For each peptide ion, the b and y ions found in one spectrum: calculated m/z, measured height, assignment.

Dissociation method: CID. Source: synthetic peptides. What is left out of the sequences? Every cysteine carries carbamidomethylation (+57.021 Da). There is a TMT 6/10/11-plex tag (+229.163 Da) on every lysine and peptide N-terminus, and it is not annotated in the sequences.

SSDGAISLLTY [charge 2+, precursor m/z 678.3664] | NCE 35
<283.13, 47> "y2"
<396.21, 20> "y3"
<509.30, 7> "y4"
<596.33, 33> "y5"
<647.32, 13> "b5"
<760.40, 47> "b6"
<847.44, 13> "b7"
<960.52, 60> "b8"
<1073.60, 100> "b9"

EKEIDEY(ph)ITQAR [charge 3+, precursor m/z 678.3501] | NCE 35
<246.16, 4> "y2"
<358.74, 6> "b2^2+"
<359.21, 11> "b1"
<374.21, 5> "y3"
<416.19, 3> "y6^2+"
<423.26, 49> "b3^2+"
<475.26, 13> "y4"
<479.80, 28> "b4^2+"
<480.71, 3> "y7^2+"
<537.32, 100> "b5^2+"
<538.23, 70> "y8^2+"
<588.35, 19> "y5"
<594.77, 6> "y9^2+"
<601.84, 26> "b6^2+"
<659.29, 25> "y10^2+"
<716.47, 8> "b2"
<723.35, 25> "b7^2+"
<779.89, 20> "b8^2+"
<830.42, 19> "b9^2+"
<831.38, 12> "y6"
<837.92, 8> "y11^2+"
<845.51, 8> "b3"
<894.45, 9> "b10^2+"
<929.97, 26> "b11^2+"
<958.60, 4> "b4"
<960.42, 25> "y7"
<1073.62, 3> "b5"
<1075.45, 14> "y8"
<1188.53, 5> "y9"
<1202.67, 7> "b6"
<1317.57, 1> "y10"

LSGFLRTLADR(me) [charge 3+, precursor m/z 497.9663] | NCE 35
<188.10, 1> "y3^2+"
<189.13, 30> "y1"
<304.16, 2> "y2"
<343.25, 4> "b1"
<373.22, 1> "y6^2+"
<375.20, 8> "y3"
<429.76, 6> "y7^2+"
<430.29, 3> "b2"
<452.28, 11> "b6^2+"
<487.31, 9> "b3"
<488.28, 16> "y4"
<502.81, 3> "b7^2+"
<531.81, 2> "y9^2+"
<559.35, 5> "b8^2+"
<575.32, 9> "y10^2+"
<589.33, 20> "y5"
<594.87, 9> "b9^2+"
<634.38, 19> "b4"
<652.38, 100> "b10^2+"
<747.46, 7> "b5"
<1149.64, 2> "y10"

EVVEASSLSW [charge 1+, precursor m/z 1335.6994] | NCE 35
<458.28, 18> "b2"
<557.35, 30> "b3"
<686.39, 60> "b4"
<757.43, 60> "b5"
<844.46, 55> "b6"
<931.49, 51> "b7"
<1044.58, 54> "b8"
<1131.61, 100> "b9"

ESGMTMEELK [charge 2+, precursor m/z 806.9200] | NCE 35
<359.21, 35> "b1"
<376.28, 62> "y1"
<446.24, 20> "b2"
<489.36, 76> "y2"
<490.27, 10> "y6^2+"
<503.27, 16> "b3"
<555.79, 1> "y7^2+"
<618.40, 53> "y3"
<627.82, 3> "y9^2+"
<634.31, 45> "b4"
<735.35, 37> "b5"
<747.45, 37> "y4"
<866.39, 23> "b6"
<878.49, 35> "y5"
<979.53, 57> "y6"
<995.44, 72> "b7"
<1110.57, 19> "y7"
<1124.48, 100> "b8"
<1167.60, 38> "y8"
<1237.56, 63> "b9"
<1254.63, 83> "y9"

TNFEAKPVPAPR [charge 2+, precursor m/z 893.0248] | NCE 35
<272.17, 4> "y2"
<331.22, 10> "b1"
<343.21, 1> "y3"
<440.26, 39> "y4"
<445.26, 14> "b2"
<497.32, 4> "y7^2+"
<532.84, 31> "y8^2+"
<539.33, 6> "y5"
<575.34, 22> "b6^2+"
<592.33, 17> "b3"
<597.36, 5> "y9^2+"
<623.86, 7> "b7^2+"
<636.38, 100> "y6"
<670.90, 12> "y10^2+"
<673.40, 75> "b8^2+"
<721.37, 76> "b4"
<727.92, 20> "y11^2+"
<757.44, 78> "b10^2+"
<792.41, 49> "b5"
<805.97, 18> "b11^2+"
<993.64, 38> "y7"
<1064.68, 85> "y8"
<1149.67, 75> "b6"
<1193.72, 25> "y9"
<1246.72, 7> "b7"
<1340.79, 19> "y10"
<1345.79, 53> "b8"
<1442.84, 2> "b9"
<1454.83, 26> "y11"
<1513.88, 19> "b10"
<1610.93, 11> "b11"